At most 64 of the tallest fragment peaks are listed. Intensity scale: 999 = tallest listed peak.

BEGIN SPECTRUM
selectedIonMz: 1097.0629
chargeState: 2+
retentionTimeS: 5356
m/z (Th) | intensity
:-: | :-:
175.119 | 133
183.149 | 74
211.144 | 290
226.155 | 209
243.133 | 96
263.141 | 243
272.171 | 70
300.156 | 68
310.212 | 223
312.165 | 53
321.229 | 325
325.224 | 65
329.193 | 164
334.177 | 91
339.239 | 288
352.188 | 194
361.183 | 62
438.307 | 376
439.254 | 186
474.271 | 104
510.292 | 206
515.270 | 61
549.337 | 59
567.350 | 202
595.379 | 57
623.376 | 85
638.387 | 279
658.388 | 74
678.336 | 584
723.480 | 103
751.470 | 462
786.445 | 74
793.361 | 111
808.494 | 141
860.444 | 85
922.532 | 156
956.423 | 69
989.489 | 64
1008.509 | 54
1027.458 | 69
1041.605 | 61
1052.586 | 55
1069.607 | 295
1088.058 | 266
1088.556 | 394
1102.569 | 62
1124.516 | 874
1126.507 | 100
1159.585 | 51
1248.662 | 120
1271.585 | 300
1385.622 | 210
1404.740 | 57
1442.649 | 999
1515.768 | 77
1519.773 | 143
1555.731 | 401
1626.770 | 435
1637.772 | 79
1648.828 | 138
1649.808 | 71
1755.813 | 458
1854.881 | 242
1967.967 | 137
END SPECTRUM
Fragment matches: 175.119 [y1]; 272.171 [y2]; 329.193 [y3]; 515.270 [y4]; 678.336 [y5]; 793.361 [y6]; 956.423 [y7]; 1027.458 [y8]; 1124.516 [y9]; 1271.585 [y10]; 1385.622 [y11]; 1442.649 [y12]; 1555.731 [y13]; 1626.770 [y14]; 1755.813 [y15]; 1854.881 [y16]; 1967.967 [y17]; 226.155 [b2]; 339.239 [b3]; 438.307 [b4]; 567.350 [b5]; 638.387 [b6]; 751.470 [b7]; 808.494 [b8]; 922.532 [b9]; 1069.607 [b10]; 312.165 [y3-17]; 321.229 [b3-18]; 549.337 [b5-18]; 1052.586 [b10-17]; 723.480 [a7]; 1041.605 [a10]; 1088.058 [parent-18(2+)]; 1088.556 [parent-17(2+)]; 183.149 [int. PL-28]; 211.144 [int. PL]; 300.156 [int. VEA]; 310.212 [int. PLV]; 439.254 [int. PLVE]; 510.292 [int. PLVEA]; 623.376 [int. PLVEAL]
Top hit: KPLVEALGNFPAYDYWGPR
P(correct): 98%
Next best: n/a
Modifications: none
Elemental formula: C105H149N25O27
Theoretical neutral mass: 2192.1055 Da
Error: +2.6 ppm
Bond coverage: 17 of 18
Protein match: Type I phosphodiesterase/nucleotide pyrophosphatase family protein (MXAN_4303, Q1D4E5)
Species: Myxococcus xanthus
Residues the ladder does not order: K1-P2

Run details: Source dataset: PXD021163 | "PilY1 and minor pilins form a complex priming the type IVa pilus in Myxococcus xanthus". Sample from Myxococcus xanthus DK 1622. Experimental condition: strain: DK1622 derivative. Digestion: trypsin. These spectra were measured on Q Exactive.